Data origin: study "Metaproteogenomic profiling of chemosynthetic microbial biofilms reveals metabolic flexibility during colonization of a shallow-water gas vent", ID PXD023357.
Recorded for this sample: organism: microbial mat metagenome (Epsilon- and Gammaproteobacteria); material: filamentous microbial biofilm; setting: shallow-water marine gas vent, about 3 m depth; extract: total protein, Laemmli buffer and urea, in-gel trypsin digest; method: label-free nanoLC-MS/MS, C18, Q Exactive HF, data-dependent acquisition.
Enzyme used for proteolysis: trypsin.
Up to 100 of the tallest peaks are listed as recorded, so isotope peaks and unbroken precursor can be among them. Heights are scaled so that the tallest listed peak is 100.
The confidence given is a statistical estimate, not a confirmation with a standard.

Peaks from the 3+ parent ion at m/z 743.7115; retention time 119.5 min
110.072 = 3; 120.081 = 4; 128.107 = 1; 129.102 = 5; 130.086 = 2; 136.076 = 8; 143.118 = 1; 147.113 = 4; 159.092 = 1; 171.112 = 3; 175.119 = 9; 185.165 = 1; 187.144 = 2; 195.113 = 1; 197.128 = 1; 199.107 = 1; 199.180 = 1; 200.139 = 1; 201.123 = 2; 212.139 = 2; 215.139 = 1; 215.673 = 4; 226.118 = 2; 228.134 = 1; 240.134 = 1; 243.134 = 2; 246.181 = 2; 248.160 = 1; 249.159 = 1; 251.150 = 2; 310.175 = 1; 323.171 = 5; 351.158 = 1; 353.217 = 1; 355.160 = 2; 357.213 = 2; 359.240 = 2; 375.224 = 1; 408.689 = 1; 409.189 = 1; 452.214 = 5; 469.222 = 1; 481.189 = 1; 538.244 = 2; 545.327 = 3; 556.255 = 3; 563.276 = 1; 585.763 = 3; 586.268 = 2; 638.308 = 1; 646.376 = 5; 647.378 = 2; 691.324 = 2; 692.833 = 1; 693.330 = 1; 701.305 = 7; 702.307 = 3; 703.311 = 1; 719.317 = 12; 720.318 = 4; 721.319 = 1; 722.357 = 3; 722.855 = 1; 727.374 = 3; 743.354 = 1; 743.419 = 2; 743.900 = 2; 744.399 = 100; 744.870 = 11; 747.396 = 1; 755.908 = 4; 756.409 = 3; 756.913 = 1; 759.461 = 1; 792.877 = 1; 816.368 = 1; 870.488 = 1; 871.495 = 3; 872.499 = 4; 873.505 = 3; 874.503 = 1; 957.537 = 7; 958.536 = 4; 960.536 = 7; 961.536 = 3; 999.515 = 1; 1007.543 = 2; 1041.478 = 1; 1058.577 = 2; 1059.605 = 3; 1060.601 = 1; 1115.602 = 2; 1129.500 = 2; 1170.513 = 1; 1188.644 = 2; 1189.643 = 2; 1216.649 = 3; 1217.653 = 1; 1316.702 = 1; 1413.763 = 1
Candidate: HIM[+15.9949]ASYPPQEVSNITGIEVK
Certainty: very high
Chemical formula: C98H157N25O32S; Intensity explained: 42%; Bonds covered: 15 of 19; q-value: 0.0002; Observed mass: 2228.113 Da; Order taken from the database: H1-I2, M3-A4, S12-N13, G16-I17
Ions assigned:
110.072 imm(H)
129.102 y1-18
130.086 y1-17
136.076 imm(Y)
143.118 internal GI-28
147.113 y1
171.112 internal GI
187.144 internal IT-28
195.113 internal PP
197.128 internal IT-18
200.139 internal NI-28
215.139 internal IT
226.118 internal PQ
228.134 internal NI
243.134 internal IE
246.181 y2
251.150 b2
323.171 internal PPQ
351.158 b6-18^2+
355.160 internal PQE
357.213 y3-18
375.224 y3
408.689 b7^2+
452.214 internal PPQE
469.222 b4
538.244 b5-18
545.327 y5
556.255 b5
585.763 b10^2+
586.268 b10^2+ iso1
646.376 y6
647.378 y6 iso1
691.324 a6
701.305 b6-18
702.307 b6-18 iso1
703.311 b6-18 iso2
719.317 b6
720.318 b6 iso1
721.319 b6 iso2
747.396 y14-17^2+
755.908 y14^2+
756.409 y14^2+ iso1
756.913 y14^2+ iso2
759.461 y7
816.368 b7
960.536 y9
961.536 y9 iso1
1041.478 b9
1059.605 y10
1060.601 y10 iso1
1170.513 b10
1188.644 y11
1189.643 y11 iso1
1316.702 y12
1413.763 y13